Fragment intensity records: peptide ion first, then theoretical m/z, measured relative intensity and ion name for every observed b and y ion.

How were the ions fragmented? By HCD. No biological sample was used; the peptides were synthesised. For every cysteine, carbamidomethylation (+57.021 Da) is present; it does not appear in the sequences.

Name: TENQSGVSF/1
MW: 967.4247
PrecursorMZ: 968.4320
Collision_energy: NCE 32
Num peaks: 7
231.098 999 b2
253.118 350 y2
345.140 659 b3
473.199 430 b4
560.231 340 b5
617.253 350 b6
716.321 390 b7

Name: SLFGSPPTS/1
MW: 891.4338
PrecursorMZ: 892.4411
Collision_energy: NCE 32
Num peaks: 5
201.123 20 b2
207.098 20 y2
304.150 130 y3
401.203 999 y4
488.235 20 y5

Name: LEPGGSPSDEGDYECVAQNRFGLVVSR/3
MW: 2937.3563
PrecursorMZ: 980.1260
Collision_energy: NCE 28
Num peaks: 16
175.119 44 y1
243.134 111 b2
541.262 44 b6
623.854 44 y11++
753.404 67 y13++
817.925 22 y14++
956.970 22 y16++
985.481 311 y17++
1050.002 289 y18++
1107.516 133 y19++
1151.032 155 y20++
1199.558 999 y21++
1243.074 111 y22++
1271.585 111 y23++
1300.096 178 y24++
1348.622 289 y25++